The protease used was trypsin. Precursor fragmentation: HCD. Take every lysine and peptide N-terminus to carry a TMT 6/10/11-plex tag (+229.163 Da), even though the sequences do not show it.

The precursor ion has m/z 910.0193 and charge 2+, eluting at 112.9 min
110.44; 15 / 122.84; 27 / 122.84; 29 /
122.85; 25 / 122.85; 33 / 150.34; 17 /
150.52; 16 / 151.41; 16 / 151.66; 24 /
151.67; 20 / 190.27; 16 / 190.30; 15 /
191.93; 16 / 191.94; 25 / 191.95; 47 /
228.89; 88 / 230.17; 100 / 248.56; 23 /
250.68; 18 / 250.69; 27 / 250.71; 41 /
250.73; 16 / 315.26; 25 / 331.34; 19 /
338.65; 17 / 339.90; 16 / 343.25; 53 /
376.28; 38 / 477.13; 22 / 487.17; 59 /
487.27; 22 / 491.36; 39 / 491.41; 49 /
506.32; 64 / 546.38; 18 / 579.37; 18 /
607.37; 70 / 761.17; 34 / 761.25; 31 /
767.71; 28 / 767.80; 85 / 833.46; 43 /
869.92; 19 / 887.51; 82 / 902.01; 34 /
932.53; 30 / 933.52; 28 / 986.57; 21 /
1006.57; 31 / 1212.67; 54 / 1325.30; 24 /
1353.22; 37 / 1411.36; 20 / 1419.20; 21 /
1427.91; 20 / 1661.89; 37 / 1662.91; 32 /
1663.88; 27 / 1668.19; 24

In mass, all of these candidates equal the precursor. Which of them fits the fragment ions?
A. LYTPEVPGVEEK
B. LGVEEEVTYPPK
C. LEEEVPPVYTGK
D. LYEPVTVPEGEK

Candidate A.

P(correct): 99%
Assigned peaks: 230.17: tag ion; 887.51: y6; 607.37: b3; 506.32: b2; 1212.67: y9; 343.25: b1; 833.46: b5; 376.28: y1; 932.53: b6; 315.26: a1; 986.57: y7; 579.37: a3